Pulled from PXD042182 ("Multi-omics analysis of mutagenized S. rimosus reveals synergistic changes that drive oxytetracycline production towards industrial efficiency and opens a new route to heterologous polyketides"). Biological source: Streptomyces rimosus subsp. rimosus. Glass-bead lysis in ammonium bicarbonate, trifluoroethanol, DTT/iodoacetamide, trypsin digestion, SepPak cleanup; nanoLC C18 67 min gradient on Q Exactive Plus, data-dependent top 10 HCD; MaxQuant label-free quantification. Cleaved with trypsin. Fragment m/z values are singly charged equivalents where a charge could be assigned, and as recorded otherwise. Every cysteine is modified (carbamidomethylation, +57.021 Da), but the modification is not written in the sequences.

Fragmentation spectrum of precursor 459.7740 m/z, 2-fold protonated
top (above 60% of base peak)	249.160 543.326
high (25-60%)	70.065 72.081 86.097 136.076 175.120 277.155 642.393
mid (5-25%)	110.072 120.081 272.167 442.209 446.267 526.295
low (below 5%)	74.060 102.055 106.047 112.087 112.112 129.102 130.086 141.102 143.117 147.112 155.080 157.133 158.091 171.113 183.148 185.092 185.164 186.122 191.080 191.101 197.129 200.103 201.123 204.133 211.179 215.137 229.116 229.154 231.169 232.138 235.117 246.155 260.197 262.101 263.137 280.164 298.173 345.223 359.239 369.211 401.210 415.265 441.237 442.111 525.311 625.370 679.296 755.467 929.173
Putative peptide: YLVPSLAR
Confidence in the match: confident
Mods: none; Molecular formula: C43H71N11O11; Calculated monoisotopic mass: 917.5335 Da; Cleavages seen: 7 of 7; Protein: Phosphoenolpyruvate carboxylase (ppc, A0ABY3Z4W4); Order not shown by the fragments: none
Annotated peaks: 70.065: Imm-P; 72.081: Imm-V; 86.097: Imm-L/I; 112.087: Imm-R-NH3; 136.076: Imm-Y; 158.091: y1-NH3; 175.120: y1; 185.092: internal PS; 197.129: internal VP; 201.123: internal SL; 246.155: y2; 249.160: a2; 272.167: y5++; 277.155: b2; 280.164: internal PSL-H2O; 298.173: internal PSL; 359.239: y3; 369.211: internal PSLA; 446.267: y4; 525.311: y5-H2O; 526.295: y5-NH3; 543.326: y5; 625.370: y6-NH3; 642.393: y6; 755.467: y7